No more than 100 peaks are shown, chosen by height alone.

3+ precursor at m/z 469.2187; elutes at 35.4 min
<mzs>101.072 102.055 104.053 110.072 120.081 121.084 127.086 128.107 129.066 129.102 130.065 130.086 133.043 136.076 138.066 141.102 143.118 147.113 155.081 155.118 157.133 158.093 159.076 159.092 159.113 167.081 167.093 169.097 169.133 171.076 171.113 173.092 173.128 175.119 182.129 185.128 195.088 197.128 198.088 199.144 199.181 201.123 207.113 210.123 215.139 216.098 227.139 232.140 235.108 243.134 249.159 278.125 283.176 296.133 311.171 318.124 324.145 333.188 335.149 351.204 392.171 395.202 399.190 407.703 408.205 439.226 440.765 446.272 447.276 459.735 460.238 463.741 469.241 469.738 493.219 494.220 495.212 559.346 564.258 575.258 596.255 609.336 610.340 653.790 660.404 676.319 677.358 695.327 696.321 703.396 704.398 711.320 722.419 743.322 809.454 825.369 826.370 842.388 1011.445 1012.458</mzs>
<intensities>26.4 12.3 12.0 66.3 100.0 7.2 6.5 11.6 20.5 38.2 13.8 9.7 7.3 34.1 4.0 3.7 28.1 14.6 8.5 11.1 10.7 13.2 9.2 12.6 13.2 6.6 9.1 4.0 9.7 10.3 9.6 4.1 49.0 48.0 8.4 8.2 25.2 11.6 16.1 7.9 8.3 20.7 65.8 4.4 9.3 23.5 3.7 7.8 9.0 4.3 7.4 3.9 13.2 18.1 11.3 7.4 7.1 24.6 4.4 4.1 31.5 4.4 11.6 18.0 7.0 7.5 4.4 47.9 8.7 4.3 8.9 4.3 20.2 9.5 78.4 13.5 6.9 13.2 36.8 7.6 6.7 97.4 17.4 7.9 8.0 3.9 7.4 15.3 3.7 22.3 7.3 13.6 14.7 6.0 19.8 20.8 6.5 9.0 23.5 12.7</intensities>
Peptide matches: {"VTGHWNFATGC[Carbamidomethyl]R": "99%"}
Mods: carbamidomethylation on C11
Molecular formula: C61H88N20O17S
Matched intensity: 38%
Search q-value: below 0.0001
Source protein: Hydroxylase (MXAN_0950, Q1DDR2)
Residues whose order the peaks leave open: G3-H4
Ion assignments: 110.072 = immonium H | 120.081 = immonium F | 121.084 = immonium F iso1 | 133.043 = immonium C(cam) | 158.093 = y1-NH3 | 159.092 = immonium W | 173.128 = a2 | 175.119 = y1 | 201.123 = b2 | 278.125 = int. TGH-H2O | 296.133 = int. TGH | 318.124 = y2-NH3 | 335.149 = y2 | 392.171 = y3 | 395.202 = b4 | 493.219 = y4 | 494.220 = y4 iso1 | 495.212 = int. GHWN | 564.258 = y5 | 653.790 = y11^2+ | 695.327 = b6 | 711.320 = y6 | 825.369 = y7 | 826.370 = y7 iso1 | 842.388 = b7 | 1011.445 = y8

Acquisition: The biological source of the sample is Myxococcus xanthus DK 1622. Sample details: strain: DK1622 derivative. Proteolytic enzyme: trypsin. MS instrument: Q Exactive.